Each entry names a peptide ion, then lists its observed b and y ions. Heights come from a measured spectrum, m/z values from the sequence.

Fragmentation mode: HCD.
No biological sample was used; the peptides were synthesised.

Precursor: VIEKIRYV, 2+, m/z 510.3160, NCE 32
118.086(30) <y1>
213.160(170) <b2>
281.150(20) <y2>
339.719(50) <y5²⁺>
342.202(20) <b3>
370.245(30) <b6²⁺>
404.240(90) <y6²⁺>
437.251(60) <y3>
460.782(320) <y7²⁺>
550.335(190) <y4>
678.430(310) <y5>
807.472(999) <y6>
920.556(120) <y7>

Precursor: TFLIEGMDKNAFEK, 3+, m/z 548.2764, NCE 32
147.113(240) <y1>
249.123(739) <b2>
276.155(110) <y2>
362.207(100) <b3>
423.224(80) <y3>
426.217(10) <y7²⁺>
491.737(20) <y8²⁺>
494.261(60) <y4>
520.247(350) <y9²⁺>
584.769(649) <y10²⁺>
608.304(140) <y5>
641.311(779) <y11²⁺>
697.853(999) <y12²⁺>
736.399(180) <y6>
771.387(110) <y13²⁺>
851.426(220) <y7>
982.466(80) <y8>
1039.488(460) <y9>
1168.530(480) <y10>
1281.614(20) <y11>

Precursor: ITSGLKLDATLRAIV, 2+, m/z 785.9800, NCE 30
215.139(187) <b2>
359.193(375) <b4>
458.309(62) <y4>
472.277(187) <b5>
550.345(250) <y10²⁺>
600.372(125) <b6>
635.398(312) <y12²⁺>
670.898(375) <b13²⁺>
672.440(125) <y6>
678.914(624) <y13²⁺>
713.456(312) <b7>
727.440(749) <b14²⁺>
729.438(562) <y14²⁺>
743.477(437) <y7>
828.483(187) <b8>
858.504(624) <y8>
971.588(999) <y9>
1099.683(437) <y10>
1269.789(62) <y12>
1356.821(187) <y13>

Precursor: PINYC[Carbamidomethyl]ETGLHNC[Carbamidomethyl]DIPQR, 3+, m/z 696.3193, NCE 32
175.119(160) <y1>
211.144(529) <b2>
303.178(30) <y2>
325.187(430) <b3>
400.230(779) <y3>
488.250(70) <b4>
513.314(669) <y4>
520.241(220) <y8²⁺>
576.783(30) <y9²⁺>
593.271(30) <b10²⁺>
605.293(90) <y10²⁺>
628.341(90) <y5>
655.817(210) <y11²⁺>
720.338(130) <y12²⁺>
777.324(10) <b6>
787.822(60) <b13²⁺>
788.372(200) <y6>
800.354(460) <y13²⁺>
878.371(20) <b7>
881.885(370) <y14²⁺>
902.415(470) <y7>
935.393(30) <b8>
938.907(999) <y15²⁺>
995.449(240) <y16²⁺>
1039.474(390) <y8>
1048.477(10) <b9>
1152.558(60) <y9>
1185.536(10) <b10>
1209.579(130) <y10>
1310.627(100) <y11>
1439.670(50) <y12>

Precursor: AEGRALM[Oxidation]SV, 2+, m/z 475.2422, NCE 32
118.086(353) <y1>
201.087(404) <b2>
205.118(999) <y2>
299.669(61) <b6²⁺>
352.154(121) <y3>
373.187(151) <b7²⁺>
414.210(202) <b4>
416.703(61) <b8²⁺>
485.247(182) <b5>
598.331(949) <b6>
745.366(928) <b7>
749.397(767) <y7>
832.398(313) <b8>
878.440(172) <y8>

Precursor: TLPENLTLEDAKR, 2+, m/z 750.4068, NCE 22
215.139(40) <b2>
618.321(10) <y5>
643.341(999) <y11²⁺>
668.361(10) <b6>
731.405(10) <y6>
832.452(30) <y7>
1059.579(10) <y9>
1285.675(70) <y11>

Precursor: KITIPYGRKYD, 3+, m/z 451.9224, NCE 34
134.045(30) <y1>
242.186(30) <b2>
297.108(20) <y2>
343.234(40) <b3>
401.198(30) <y6²⁺>
425.203(10) <y3>
449.725(999) <y7²⁺>
456.318(70) <b4>
506.267(60) <y8²⁺>
553.371(10) <b5>
556.790(40) <y9²⁺>
613.332(40) <y10²⁺>
638.326(230) <y5>
801.389(230) <y6>
898.442(719) <y7>
1011.526(30) <y8>
1112.573(20) <y9>

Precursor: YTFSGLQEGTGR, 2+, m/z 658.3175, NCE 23
232.140(88) <y2>
265.118(558) <b2>
333.188(59) <y3>
390.210(264) <y4>
412.187(59) <b3>
452.728(29) <y9²⁺>
499.219(176) <b4>
519.252(323) <y5>
526.262(999) <y10²⁺>
556.240(59) <b5>
576.786(206) <y11²⁺>
647.311(558) <y6>
669.324(118) <b6>
760.395(206) <y7>
797.383(59) <b7>
817.416(735) <y8>
904.448(852) <y9>
926.425(59) <b8>
1051.517(823) <y10>
1152.564(88) <y11>

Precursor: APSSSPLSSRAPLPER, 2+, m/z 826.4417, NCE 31
169.097(170) <b2>
175.119(999) <y1>
256.129(100) <b3>
343.161(60) <b4>
401.214(290) <y3>
430.193(100) <b5>
506.780(40) <y9²⁺>
611.351(270) <y5>
611.849(310) <y11²⁺>
626.338(40) <b13²⁺>
640.330(50) <b7>
655.365(160) <y12²⁺>
682.388(320) <y6>
698.881(130) <y13²⁺>
727.362(30) <b8>
739.386(50) <b15²⁺>
742.397(200) <y14²⁺>
790.923(290) <y15²⁺>
970.495(230) <b10>
1012.553(40) <y9>
1041.532(130) <b11>
1222.690(80) <y11>
1251.669(280) <b13>
1477.765(579) <b15>

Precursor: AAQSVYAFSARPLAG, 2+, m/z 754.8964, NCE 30
136.074(40) <imm Y>
143.081(70) <b2>
260.160(10) <y3>
271.140(130) <b3>
357.213(100) <y4>
358.172(120) <b4>
457.241(50) <b5>
513.314(80) <y5>
584.352(100) <y6>
620.304(20) <b6>
671.383(240) <y7>
818.452(340) <y8>
889.489(400) <y9>
1052.552(999) <y10>
1151.621(140) <y11>
1152.580(150) <b11>
1238.653(210) <y12>

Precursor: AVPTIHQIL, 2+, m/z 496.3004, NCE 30
132.102(100) <y1>
171.113(260) <b2>
245.186(80) <y2>
373.245(30) <y3>
411.248(999) <y7²⁺>
510.303(100) <y4>
623.388(50) <y5>
724.435(90) <y6>
747.415(10) <b7>
821.488(400) <y7>